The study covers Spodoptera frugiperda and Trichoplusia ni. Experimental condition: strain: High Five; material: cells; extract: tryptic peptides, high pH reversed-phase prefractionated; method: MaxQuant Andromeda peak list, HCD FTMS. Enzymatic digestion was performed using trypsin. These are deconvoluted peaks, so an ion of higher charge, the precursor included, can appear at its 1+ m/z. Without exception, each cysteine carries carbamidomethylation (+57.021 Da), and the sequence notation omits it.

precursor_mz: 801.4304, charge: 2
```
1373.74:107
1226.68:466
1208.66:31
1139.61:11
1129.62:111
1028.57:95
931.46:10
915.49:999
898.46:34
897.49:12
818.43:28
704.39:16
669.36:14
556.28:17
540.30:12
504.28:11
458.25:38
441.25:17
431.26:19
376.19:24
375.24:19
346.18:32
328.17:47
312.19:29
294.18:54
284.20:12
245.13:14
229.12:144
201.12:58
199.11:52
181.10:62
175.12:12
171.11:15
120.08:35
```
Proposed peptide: VEFPTIPNSLELSR
Est. probability: 99%
Elemental formula: C72H116N18O23
Calculated mass: 1600.8461 Da
Error: +0.1 ppm
Matched intensity: 97%
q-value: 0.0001
Order not fixed by the main ion series: V1-E2, S9-L10, L12-S13
Interpreted peaks: 175.12 = y1, 375.24 = y3, 504.28 = y4, 704.39 = y6, 818.43 = y7, 915.49 = y8, 458.25 = y8^2+, 1028.57 = y9, 1129.62 = y10, 1226.68 = y11, 1373.74 = y12, 229.12 = b2, 376.19 = b3, 898.46 = b8, 245.13 = y2-NH3, 897.49 = y8-H2O, 1208.66 = y11-H2O, 556.28 = b5-H2O, 669.36 = b6-H2O, 201.12 = a2, 171.11 = internal PT-CO, 181.10 = internal PT-H2O, 199.11 = internal PT, 294.18 = internal PTI-H2O, 312.19 = internal PTI, 328.17 = internal FPT-H2O, 346.18 = internal FPT, 120.08 = immonium F